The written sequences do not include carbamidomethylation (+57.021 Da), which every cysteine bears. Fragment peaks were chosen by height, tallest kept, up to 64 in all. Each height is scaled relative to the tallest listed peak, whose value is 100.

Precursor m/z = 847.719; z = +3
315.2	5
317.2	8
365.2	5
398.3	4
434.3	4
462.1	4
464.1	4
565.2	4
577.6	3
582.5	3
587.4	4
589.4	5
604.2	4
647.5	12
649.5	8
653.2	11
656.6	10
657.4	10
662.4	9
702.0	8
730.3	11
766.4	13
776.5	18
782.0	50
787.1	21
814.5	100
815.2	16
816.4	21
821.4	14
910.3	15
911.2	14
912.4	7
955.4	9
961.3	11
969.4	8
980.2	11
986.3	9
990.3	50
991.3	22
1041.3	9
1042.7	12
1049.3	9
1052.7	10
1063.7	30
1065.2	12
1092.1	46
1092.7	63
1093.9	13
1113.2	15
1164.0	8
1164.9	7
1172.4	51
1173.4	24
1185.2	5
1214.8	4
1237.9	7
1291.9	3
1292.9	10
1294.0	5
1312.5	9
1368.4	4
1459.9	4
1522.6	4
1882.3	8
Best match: TPCGFCFVLFYSREDTEDAVK - 0.99
Mods: only the fixed ones
Formula: C113H165N27O36S2
Calculated mass: 2540.1352 Da
Share of listed intensity explained: 48%
Backbone bonds with an ion: 11 of 20
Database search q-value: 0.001
Observed mass: 2540.135 Da
Stretches of unproven order: F7-V8, Y11-D15, T16-D18, A19-K21
Identified fragments: 814.5 -> y(20)³⁺, 1172.4 -> y(19)²⁺, 782.0 -> y(19)³⁺, 990.3 -> y(16)²⁺, 1092.1 -> y(18)²⁺, 1063.7 -> y(17)²⁺, 787.1 -> y(13)²⁺, 910.3 -> y(15)²⁺, 1113.2 -> b(18)²⁺, 730.3 -> y(12)²⁺, 656.6 -> y(11)²⁺, 662.4 -> y(6), 1312.5 -> y(11), 969.4 -> b(8), 317.2 -> y(3), 398.3 -> b(4)-H2O

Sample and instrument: The sample was sourced from Arabidopsis thaliana. Digestion was done with trypsin. MS/MS acquired on LTQ Orbitrap Velos. Fragment m/z values are accurate only to about 0.5.